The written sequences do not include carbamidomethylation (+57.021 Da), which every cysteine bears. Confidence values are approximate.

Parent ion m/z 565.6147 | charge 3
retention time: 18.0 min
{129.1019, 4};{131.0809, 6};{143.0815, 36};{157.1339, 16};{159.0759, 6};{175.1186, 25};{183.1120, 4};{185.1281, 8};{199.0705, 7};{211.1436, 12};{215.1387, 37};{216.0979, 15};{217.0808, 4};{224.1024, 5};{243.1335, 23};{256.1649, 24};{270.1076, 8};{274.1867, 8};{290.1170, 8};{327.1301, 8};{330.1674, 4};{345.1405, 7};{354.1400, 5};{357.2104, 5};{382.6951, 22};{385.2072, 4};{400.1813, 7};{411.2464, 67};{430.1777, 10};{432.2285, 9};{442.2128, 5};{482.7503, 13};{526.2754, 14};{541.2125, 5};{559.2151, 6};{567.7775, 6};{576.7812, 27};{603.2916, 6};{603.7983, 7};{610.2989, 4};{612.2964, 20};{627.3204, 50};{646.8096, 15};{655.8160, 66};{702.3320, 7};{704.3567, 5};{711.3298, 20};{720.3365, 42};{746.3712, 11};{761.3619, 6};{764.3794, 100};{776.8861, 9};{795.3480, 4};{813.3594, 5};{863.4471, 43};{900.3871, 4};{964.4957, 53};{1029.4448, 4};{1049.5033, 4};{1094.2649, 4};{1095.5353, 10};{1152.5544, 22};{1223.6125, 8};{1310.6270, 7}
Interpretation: AALESAGMTVHTDHVR - 99%
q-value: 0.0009 | Organism: Pseudoramibacter alactolyticus | Measured neutral mass: 1693.822 Da | Order taken from the database: none
Peak annotations: y6 764.3794, y3 411.2464, y12++ 655.8160, y8 964.4957, y5 627.3204, y7 863.4471, y13++ 720.3365, int. LE-CO 215.1387, b2 143.0815, y10++ 576.7812, y1 175.1186, b3 256.1649, int. LE 243.1335, y6++ 382.6951, y10 1152.5544, b14++ 711.3298, y11++ 612.2964, int. AL-CO 157.1339, y12-H2O++ 646.8096, int. SAG 216.0979, y4 526.2754, y8++ 482.7503, y6-H2O 746.3712, y9 1095.5353, y14++ 776.8861, y7++ 432.2285, int. GMT 290.1170, y2 274.1867, int. AL 185.1281, y12 1310.6270, int. ESAG 345.1405, int. ES-H2O 199.0705, y11-H2O++ isotope 603.7983, y10-H2O++ 567.7775, y11-H2O++ 603.2916, int. SA-CO 131.0809, int. SA 159.0759, a4 357.2104, int. HTD 354.1400, int. LES 330.1674, b4 385.2072, int. ES 217.0808, y5-NH3 610.2989

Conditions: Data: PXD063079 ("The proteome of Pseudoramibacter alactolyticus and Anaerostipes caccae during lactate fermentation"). Organisms in this study: Anaerostipes caccae and Pseudoramibacter alactolyticus. Sample conditions: material: cells; time: mid-exponential phase. Digestion: trypsin. Instrument: Q Exactive (fragmentation by HCD).